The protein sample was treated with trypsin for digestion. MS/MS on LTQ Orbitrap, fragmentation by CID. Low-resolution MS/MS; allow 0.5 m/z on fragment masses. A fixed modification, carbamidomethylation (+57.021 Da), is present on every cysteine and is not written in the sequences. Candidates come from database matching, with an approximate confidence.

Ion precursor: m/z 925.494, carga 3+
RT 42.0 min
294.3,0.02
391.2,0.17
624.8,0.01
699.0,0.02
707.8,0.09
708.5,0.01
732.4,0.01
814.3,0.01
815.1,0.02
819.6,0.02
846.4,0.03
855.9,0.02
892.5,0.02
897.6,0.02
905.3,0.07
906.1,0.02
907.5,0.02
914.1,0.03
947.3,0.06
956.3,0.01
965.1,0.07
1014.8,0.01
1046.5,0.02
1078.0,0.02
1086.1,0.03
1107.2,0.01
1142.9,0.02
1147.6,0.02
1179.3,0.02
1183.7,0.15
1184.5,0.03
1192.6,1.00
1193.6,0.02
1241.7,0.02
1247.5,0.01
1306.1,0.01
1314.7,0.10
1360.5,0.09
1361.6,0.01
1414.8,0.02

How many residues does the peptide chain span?
It has 25 residues.

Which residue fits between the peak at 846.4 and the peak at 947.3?
The residue matching the gap of 100.9 is threonine (T), residue mass 101.0.

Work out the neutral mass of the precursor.
M = (m/z − 1.00728) × 3 = 2773.460 Da.

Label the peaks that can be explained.
- 391.2: y_3
- 707.8: y_13^2
- 846.4: y_7
- 905.3: b_17-H2O^2
- 947.3: y_8
- 965.1: b_18^2
- 1086.1: b_20^2
- 1142.9: b_21^2
- 1183.7: b_22-H2O^2
- 1192.6: b_22^2
- 1314.7: b_24^2
- 1360.5: b_12
- 1361.6: b_12 13C

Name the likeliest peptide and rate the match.
ATEFIQGGWEKLPGLTVTNQNVPFK - 99%